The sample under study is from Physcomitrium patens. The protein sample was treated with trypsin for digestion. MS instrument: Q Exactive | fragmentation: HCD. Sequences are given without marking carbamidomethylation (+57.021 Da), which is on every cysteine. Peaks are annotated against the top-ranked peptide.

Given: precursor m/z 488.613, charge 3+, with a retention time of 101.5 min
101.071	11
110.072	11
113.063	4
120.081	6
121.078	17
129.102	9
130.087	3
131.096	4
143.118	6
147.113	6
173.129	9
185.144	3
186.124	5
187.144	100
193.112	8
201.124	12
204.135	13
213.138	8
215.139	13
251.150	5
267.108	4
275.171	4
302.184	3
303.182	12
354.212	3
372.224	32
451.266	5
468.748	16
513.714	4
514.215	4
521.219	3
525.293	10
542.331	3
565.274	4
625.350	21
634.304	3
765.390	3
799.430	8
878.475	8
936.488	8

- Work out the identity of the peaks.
  101.07 imm Q, 110.07 imm H, 129.10 y1-H2O, 130.09 y1-NH3, 147.11 y1, 173.13 LS-CO internal, 186.12 y2-H2O, 187.14 a2, 201.12 LS internal, 204.14 y2, 215.14 b2, 251.15 IH internal, 267.11 HE internal, 275.17 y3, 354.21 y4-H2O, 372.22 y4, 451.27 SIIH internal, 468.75 y9++, 525.29 y10++, 542.33 y6, 625.35 y12++, 799.43 y8, 936.49 y9

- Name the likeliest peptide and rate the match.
  1. TLSIIHEQGLPAGK 99%